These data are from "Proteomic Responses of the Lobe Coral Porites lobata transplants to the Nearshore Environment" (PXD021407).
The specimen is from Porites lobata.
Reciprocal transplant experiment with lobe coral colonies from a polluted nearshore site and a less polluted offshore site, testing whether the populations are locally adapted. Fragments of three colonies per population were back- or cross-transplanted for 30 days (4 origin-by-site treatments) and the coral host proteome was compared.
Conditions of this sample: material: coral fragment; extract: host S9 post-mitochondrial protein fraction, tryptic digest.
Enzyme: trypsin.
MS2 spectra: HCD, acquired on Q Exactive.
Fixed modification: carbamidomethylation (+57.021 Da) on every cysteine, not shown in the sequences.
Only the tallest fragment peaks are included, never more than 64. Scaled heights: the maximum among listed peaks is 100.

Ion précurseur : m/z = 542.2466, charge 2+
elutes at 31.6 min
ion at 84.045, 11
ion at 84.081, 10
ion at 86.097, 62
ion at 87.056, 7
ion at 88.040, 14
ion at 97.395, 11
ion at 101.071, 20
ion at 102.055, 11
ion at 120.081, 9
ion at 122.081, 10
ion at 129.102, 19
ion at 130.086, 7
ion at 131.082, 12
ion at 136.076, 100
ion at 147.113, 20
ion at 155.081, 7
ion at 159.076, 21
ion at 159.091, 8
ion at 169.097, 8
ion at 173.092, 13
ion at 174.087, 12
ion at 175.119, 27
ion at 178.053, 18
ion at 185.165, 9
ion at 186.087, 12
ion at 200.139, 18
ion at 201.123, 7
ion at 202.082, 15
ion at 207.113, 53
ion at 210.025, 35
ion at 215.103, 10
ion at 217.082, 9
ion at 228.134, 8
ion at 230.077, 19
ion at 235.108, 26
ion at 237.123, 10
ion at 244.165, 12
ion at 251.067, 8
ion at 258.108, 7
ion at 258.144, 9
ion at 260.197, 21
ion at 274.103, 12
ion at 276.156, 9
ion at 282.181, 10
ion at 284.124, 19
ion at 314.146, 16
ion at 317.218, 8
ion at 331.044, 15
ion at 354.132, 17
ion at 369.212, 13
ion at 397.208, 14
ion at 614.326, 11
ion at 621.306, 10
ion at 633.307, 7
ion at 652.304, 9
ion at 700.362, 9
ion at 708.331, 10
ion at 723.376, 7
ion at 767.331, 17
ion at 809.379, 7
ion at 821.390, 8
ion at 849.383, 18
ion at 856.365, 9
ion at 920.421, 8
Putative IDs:
  YATDELDEK: firm
Formula: C46H70N10O20; Theoretical neutral mass: 1082.4768 Da; Precursor error: +1.7 ppm; Cleavages seen: 5 of 8; Organism: Porites lobata; Measured neutral mass: 1082.479 Da
Identified fragments: 147.11 (y1); 276.16 (y2); 633.31 (y5); 849.38 (y7); 920.42 (y8); 235.11 (b2); 129.10 (y1-H2O); 130.09 (y1-NH3); 258.14 (y2-H2O); 207.11 (a2); 84.05 (E-H2O immonium); 84.08 (K-NH3 immonium); 86.10 (L/I immonium); 88.04 (D immonium); 102.06 (E immonium); 136.08 (Y immonium)